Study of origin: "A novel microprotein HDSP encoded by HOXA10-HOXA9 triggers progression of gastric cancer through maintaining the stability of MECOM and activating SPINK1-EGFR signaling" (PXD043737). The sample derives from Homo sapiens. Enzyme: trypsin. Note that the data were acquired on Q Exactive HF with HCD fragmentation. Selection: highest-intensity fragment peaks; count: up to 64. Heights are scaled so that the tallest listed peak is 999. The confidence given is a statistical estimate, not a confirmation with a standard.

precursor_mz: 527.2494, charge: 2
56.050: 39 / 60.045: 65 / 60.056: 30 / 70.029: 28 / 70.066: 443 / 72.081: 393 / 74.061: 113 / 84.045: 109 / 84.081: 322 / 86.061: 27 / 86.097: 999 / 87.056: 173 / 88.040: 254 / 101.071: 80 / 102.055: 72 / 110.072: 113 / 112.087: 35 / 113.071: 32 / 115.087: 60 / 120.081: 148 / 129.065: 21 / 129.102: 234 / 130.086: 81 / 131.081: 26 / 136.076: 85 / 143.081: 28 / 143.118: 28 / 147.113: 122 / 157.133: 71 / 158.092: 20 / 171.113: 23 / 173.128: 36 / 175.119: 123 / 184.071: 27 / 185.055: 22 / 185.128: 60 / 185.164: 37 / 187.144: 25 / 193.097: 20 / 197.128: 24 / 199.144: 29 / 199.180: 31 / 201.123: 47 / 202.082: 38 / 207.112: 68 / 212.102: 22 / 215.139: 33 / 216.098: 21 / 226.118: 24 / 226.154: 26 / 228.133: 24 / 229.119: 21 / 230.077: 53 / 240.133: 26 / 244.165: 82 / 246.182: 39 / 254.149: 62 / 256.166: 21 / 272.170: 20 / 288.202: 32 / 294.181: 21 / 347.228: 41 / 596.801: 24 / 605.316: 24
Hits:
#1 NDNDTFTVK | uncertain, 40%
Fragment annotation:
* 72.081 = imm V
* 74.061 = imm T
* 84.081 = imm K-NH3
* 87.056 = a1
* 88.040 = imm D
* 120.081 = imm F
* 129.102 = y1-H2O
* 130.086 = y1-NH3
* 147.113 = y1
* 202.082 = a2
* 230.077 = b2
* 246.182 = y2
* 347.228 = y3